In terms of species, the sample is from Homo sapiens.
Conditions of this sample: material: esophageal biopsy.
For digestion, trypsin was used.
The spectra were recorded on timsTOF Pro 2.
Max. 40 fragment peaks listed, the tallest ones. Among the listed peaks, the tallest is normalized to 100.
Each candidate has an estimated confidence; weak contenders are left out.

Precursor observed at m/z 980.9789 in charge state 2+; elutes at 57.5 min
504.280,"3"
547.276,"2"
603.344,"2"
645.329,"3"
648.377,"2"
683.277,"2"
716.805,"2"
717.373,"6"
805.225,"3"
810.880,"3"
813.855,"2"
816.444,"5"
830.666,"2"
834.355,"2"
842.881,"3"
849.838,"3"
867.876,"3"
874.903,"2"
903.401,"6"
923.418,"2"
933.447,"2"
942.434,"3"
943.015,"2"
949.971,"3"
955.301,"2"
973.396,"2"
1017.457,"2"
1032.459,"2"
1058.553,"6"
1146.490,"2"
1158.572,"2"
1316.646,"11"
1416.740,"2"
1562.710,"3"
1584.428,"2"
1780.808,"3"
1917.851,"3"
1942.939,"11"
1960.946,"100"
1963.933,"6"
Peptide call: VLEGM(+15.99)VEENQVNVEVTR (0.90)
Modified residues: oxidation on M5; Molecular formula: C81H137N23O31S; Calculated monoisotopic mass: 1959.9572 Da; Error: -7.1 ppm; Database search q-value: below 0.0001; Taxon: Homo sapiens; Neutral mass: 1959.943 Da; Order not fixed by the main ion series: V1-L2, E3-V6, V11-N12, E14-R17
Ions assigned: {"504.28": "y4", "603.34": "y5", "645.33": "b6", "816.44": "y7", "874.90": "y15 2+", "903.40": "b8", "1017.46": "b9", "1058.55": "y9", "1316.65": "y11", "1960.95": "prec"}